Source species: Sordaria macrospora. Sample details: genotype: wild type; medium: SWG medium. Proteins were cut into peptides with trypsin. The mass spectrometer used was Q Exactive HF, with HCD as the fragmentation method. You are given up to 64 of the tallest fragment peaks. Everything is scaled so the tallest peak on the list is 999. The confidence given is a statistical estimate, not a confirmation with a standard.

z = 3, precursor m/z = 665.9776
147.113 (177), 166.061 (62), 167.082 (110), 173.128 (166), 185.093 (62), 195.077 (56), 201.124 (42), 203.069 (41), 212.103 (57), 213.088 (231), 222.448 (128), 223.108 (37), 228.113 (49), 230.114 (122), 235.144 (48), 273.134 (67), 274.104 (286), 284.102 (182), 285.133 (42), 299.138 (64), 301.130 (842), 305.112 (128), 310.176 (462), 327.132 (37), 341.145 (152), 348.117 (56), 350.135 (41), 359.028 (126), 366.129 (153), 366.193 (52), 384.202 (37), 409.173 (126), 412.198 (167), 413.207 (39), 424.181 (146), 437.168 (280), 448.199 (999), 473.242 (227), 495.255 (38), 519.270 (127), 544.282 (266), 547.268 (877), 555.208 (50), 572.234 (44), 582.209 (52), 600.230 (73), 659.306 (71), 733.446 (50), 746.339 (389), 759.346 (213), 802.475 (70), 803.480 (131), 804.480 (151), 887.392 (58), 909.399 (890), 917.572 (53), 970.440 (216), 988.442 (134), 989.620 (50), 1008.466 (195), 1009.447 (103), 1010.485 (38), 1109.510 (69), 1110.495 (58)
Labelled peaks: 147.113 [y1+], 310.176 [y2+], 473.242 [y3+], 544.282 [y4+], 659.306 [y5+], 746.339 [y6+], 909.399 [y7+], 1008.466 [y8+], 1109.510 [y9+], 301.130 [b2+], 448.199 [b3+], 547.268 [b4+], 759.346 [b6+], 887.392 [b7+], 988.442 [b8+], 970.440 [b8-H2O+], 273.134 [a2+], 519.270 [a4+], 173.128 [internal TV-CO], 185.093 [internal PD-CO], 201.124 [internal TV], 203.069 [internal SD], 212.103 [internal QT-H2O], 213.088 [internal PD], 230.114 [internal QT], 274.104 [internal SDA], 285.133 [internal HF], 299.138 [internal YY-CO], 327.132 [internal YY], 341.145 [internal PDQ], 348.117 [internal YSD-H2O], 350.135 [internal DAY], 366.129 [internal YSD], 384.202 [internal HFV], 437.168 [internal YSDA]
ID: YHFVPDQTVYSDAYYK, 99%
Molecular formula: C95H126N20O28
Calculated monoisotopic mass: 1994.9050 Da
Bonds covered: 13 of 15
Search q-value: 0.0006
Organism: Sordaria macrospora
Observed mass: 1994.911 Da
Order taken from the database: Y1-H2, P5-D6